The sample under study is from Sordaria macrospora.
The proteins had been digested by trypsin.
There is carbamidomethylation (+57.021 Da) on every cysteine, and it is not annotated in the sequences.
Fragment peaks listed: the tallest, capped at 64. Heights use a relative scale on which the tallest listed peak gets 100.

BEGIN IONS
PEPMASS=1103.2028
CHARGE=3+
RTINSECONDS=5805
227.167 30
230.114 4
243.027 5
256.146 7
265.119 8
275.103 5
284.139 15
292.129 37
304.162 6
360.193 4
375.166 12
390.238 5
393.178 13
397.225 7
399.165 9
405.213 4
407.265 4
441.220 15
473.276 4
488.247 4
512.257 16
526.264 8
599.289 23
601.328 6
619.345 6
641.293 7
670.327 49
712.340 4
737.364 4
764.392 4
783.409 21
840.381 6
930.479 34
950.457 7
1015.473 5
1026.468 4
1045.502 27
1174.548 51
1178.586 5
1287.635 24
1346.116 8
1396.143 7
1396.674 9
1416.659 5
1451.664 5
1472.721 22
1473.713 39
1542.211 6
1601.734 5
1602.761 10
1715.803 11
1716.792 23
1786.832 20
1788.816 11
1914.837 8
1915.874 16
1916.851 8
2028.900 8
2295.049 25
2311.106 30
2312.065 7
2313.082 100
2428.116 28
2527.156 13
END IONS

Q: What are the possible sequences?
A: IIYQTYVDPWLEANEGQIEDFIASAHER
Assignment confidence: very strong

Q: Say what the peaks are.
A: internal QT = 230.114; internal PW-CO = 256.146; internal TY = 265.119; internal PW = 284.139; internal YQ = 292.129; y2 = 304.162; internal YQT-H2O = 375.166; b3 = 390.238; internal YQT = 393.178; internal PWL = 397.225; internal DPW = 399.165; internal IYQ = 405.213; y3 = 441.220; y4 = 512.257; internal PWLE = 526.264; y5 = 599.289; b5-H2O = 601.328; b5 = 619.345; y6 = 670.327; b6-H2O = 764.392; y7 = 783.409; y8 = 930.479; y9 = 1045.502; y10 = 1174.548; y11 = 1287.635; y13 = 1472.721; y13+i = 1473.713; y15 = 1715.803; y15+i = 1716.792; y16 = 1786.832; y17 = 1915.874; y20-NH3 = 2295.049

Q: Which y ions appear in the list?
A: y2, y3, y4, y5, y6, y7, y8, y9, y10, y11, y13, y15, y16 and y17.

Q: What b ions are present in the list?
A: b3 and b5.

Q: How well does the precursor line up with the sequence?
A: Calculated m/z 1103.2017 implies an error of +1.0 ppm.